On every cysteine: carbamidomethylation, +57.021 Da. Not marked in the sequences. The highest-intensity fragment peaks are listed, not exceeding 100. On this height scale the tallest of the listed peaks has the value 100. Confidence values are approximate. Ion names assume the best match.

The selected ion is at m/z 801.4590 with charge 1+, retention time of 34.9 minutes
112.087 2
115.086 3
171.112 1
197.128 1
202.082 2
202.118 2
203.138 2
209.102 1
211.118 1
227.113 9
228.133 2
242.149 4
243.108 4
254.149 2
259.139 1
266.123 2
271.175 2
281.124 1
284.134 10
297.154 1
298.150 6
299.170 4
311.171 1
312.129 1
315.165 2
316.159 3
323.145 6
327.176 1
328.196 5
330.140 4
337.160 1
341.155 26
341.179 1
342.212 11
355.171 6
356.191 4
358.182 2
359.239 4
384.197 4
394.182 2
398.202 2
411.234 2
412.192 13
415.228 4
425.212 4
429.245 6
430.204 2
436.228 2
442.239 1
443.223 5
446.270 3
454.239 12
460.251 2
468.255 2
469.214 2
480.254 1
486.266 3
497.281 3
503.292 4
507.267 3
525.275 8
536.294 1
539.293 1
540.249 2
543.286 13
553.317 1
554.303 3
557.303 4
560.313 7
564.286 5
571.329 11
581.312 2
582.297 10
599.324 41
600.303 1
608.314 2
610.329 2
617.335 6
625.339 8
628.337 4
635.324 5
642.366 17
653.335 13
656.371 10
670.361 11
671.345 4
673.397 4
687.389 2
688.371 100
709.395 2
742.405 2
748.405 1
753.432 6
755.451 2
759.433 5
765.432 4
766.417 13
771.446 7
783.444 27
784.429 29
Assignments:
imm. R-NH3	112.087
int(GGS)	202.082
y2	203.138
int(LGG)	228.133
b3	242.149
a4	271.175
b4	299.170
int(LGGS)	315.165
a5	328.196
b5	356.191
int(GGSR)	358.182
y3	359.239
a6	415.228
b6-H2O	425.212
y4-NH3	429.245
b6	443.223
y4	446.270
y5-NH3	486.266
y5	503.292
y6-NH3	543.286
y6	560.313
a7	571.329
b7-H2O	581.312
b7-NH3	582.297
b7	599.324
a8	642.366
b8-NH3	653.335
y7-NH3	656.371
b8	670.361
y7	673.397
parent-H2O	783.444
parent-NH3	784.429
Proposed peptide: GALGGSRAL
P(correct): 0.95
Other possibilities: none in contention
Mods: none
Formula: C33H60N12O11
Precursor mass error: +1.6 ppm
Bonds covered: 7 of 8
Protein: Forkhead box protein O3 (FOXO3, O43524)
Precursor neutral mass: 800.452 Da
Residues the ladder does not order: G1-A2

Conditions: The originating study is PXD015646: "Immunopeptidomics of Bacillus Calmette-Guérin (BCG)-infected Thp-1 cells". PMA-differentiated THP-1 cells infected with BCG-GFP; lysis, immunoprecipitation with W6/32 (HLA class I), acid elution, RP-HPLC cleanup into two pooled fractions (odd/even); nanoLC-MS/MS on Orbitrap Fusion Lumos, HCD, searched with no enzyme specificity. No enzymatic digestion preceded the measurement of these peptides. For these measurements the instrument was Orbitrap Fusion Lumos.